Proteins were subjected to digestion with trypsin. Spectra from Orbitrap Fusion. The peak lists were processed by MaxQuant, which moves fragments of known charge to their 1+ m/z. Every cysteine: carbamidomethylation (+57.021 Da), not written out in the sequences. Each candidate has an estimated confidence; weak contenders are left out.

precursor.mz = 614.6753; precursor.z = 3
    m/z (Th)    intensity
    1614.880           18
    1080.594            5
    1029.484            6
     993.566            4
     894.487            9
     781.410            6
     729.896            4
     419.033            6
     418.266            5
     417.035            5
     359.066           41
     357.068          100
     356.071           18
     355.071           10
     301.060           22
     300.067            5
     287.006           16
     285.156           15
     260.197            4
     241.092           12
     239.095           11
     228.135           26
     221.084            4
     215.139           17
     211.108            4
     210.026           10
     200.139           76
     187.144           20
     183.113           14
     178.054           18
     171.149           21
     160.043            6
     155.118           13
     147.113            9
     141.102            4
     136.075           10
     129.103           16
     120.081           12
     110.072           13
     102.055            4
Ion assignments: y(1) 147.113, y(2) 260.197, y(4) 418.266, y(7) 781.410, y(8) 894.487, y(9) 993.566, y(10) 1080.594, y(14)^2+ 729.896, y(16) 1614.880, b(2) 228.135, b(3) 285.156, y(1)-H2O 129.103, b(2)-NH3 211.108, a(2) 200.139, Imm-E 102.055, Imm-H 110.072, Imm-Y 136.075
Possible sequences:
#1 NLGVGIAHSVIAYEASLK (secure, 99%)
Mods: none
Chemical formula: C83H136N22O25
Theoretical neutral mass: 1841.0047 Da
Intensity explained: 37%
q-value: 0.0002
Precursor neutral mass: 1841.004 Da
Order taken from the database: N1-L2, G5-H8, A12-E14, A15-S16